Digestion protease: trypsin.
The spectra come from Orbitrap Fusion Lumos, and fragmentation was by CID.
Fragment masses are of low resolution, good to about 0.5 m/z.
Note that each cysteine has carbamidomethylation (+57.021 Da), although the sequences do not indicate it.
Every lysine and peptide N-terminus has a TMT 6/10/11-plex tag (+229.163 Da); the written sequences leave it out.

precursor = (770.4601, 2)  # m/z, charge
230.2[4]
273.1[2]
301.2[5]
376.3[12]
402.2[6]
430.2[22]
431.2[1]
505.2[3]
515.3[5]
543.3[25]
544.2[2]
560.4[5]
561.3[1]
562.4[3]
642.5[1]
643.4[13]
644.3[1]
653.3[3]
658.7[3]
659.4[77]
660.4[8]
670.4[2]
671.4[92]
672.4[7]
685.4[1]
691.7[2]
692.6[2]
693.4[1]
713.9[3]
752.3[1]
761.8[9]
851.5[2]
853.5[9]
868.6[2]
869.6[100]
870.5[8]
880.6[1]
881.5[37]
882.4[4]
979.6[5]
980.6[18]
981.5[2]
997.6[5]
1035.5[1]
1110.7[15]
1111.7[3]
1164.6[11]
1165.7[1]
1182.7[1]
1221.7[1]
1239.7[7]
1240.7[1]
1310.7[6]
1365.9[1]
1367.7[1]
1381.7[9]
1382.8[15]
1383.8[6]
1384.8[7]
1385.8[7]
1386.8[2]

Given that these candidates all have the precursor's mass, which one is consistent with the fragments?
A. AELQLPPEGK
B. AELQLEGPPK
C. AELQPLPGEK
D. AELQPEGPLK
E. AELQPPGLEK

C = AELQPLPGEK.

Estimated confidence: 0.99
Annotated peaks:
y1: 376.3
y2: 505.2
y3: 562.4
y4: 659.4
y6: 869.6
y7: 997.6
y8: 1110.7
y9: 1239.7
b1: 301.2
b2: 430.2
b3: 543.3
b4: 671.4
b6: 881.5
b9: 1164.6
y6-H2O: 851.5
y7-H2O: 979.6
y7-NH3: 980.6
y9-H2O: 1221.7
b4-H2O: 653.3
a1: 273.1
a2: 402.2
a3: 515.3
a4: 643.4
a6: 853.5
b2 iso1: 431.2
y4 iso1: 660.4
b4 iso1: 672.4
y6 iso1: 870.5
b6 iso1: 882.4
y7-NH3 iso1: 981.5
y8 iso1: 1111.7
b9 iso1: 1165.7
y9 iso1: 1240.7